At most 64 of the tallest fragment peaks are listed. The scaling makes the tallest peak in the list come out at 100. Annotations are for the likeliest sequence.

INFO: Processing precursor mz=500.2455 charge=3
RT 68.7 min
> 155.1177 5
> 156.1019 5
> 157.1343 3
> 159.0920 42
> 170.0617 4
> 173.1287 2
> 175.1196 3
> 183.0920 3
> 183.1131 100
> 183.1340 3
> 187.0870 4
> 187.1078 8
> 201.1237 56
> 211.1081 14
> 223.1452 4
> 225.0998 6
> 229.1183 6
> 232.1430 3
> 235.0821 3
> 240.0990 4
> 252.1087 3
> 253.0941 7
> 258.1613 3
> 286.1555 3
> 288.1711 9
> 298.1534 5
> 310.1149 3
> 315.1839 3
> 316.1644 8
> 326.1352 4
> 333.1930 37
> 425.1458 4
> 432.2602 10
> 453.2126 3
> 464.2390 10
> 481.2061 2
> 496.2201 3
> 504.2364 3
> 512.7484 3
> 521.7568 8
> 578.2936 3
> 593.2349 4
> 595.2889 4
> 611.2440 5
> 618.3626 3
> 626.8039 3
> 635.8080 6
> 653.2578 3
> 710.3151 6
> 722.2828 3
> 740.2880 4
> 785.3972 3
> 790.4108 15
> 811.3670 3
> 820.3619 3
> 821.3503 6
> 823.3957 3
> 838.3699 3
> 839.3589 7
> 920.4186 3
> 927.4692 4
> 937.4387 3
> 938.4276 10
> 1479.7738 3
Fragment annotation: 333.1930 y(2), 432.2602 y(3), 618.3626 y(5), 790.4108 y(7), 927.4692 y(8), 464.2390 y(8)++, 521.7568 y(9)++, 578.2936 y(10)++, 635.8080 y(11)++, 229.1183 b(2), 315.1839 y(2)-H2O, 316.1644 y(2)-NH3, 512.7484 y(9)-H2O++, 626.8039 y(11)-H2O++, 211.1081 b(2)-H2O, 326.1352 b(3)-H2O, 201.1237 a(2), 187.1078 internal SV, 225.0998 internal N[Deamidated]H-CO, 253.0941 internal N[Deamidated]H, 258.1613 internal VW-CO, 286.1555 internal VW, 310.1149 internal N[Deamidated]HG, 425.1458 internal N[Deamidated]HGD, 481.2061 internal DIN[Deamidated]H, 159.0920 W immonium
Likeliest peptide: EVDIN[Deamidated]HGDSVVWK
Match probability: 0.99
Other possibilities: none in contention
Precursor mass error: +3.1 ppm; Protein: Egg-specific protein (693022, Q17219); Taxon: Bombyx mori

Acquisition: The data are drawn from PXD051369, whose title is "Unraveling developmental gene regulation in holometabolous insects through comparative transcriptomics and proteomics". Sample from Bombyx mori. Sample details: material: whole animal; time: egg, freshly laid (white); stage: egg. Proteins were proteolysed with trypsin. Peptides were fragmented with HCD and the spectra were recorded on Orbitrap Exploris 480.